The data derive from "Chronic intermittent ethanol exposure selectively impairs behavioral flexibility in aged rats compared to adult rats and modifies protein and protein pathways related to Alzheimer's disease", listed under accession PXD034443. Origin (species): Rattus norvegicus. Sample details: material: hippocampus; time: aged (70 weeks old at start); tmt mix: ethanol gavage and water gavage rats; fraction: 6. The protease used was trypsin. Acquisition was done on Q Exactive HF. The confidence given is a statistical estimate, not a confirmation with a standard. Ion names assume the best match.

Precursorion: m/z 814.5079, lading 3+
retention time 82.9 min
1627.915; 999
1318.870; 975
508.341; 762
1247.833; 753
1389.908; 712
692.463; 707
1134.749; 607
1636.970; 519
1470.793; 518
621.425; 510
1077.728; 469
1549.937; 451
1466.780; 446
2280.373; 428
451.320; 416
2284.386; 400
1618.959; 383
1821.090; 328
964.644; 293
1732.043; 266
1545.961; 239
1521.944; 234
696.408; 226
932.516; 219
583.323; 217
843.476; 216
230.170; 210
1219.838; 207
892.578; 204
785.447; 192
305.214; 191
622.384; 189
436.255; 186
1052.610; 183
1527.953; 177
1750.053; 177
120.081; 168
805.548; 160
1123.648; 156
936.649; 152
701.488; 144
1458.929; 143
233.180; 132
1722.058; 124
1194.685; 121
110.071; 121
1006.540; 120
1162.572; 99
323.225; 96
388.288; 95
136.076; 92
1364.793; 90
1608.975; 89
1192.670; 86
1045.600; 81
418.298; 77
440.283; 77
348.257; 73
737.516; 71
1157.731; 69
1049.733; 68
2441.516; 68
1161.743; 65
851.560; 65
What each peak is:
305.214	cleaved tag
451.320	y1
508.341	y2
621.425	y3
692.463	y4
737.516	b1
805.548	y5
851.560	b3
892.578	y6
936.649	a4
964.644	b4
1049.733	a5
1052.610	y7
1077.728	b5
1123.648	y8
1134.749	b6
1194.685	y9
1219.838	a7
1247.833	b7
1318.870	b8
1364.793	y11
1389.908	b9
1521.944	a10
1549.937	b10
1608.975	a11
1618.959	b11-H2O
1636.970	b11
1722.058	a12
1732.043	b12-H2O
1750.053	b12
1821.090	b13
2441.516	precursor
Candidate: (tmtpro)-K(tmtpro)GGLIGLAAC(cam)SIALGK(tmtpro), 99%
Chemical formula: C91[13C]21H196N22[15N]6O28S | Monoisotopic mass: 2440.5021 Da | Precursor mass error: -0.1 ppm | Share of listed intensity explained: 61% | Bonds covered: 14 of 15 | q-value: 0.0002 | Protein: Protein VAC14 homolog (Vac14, Q80W92) | Species: Rattus norvegicus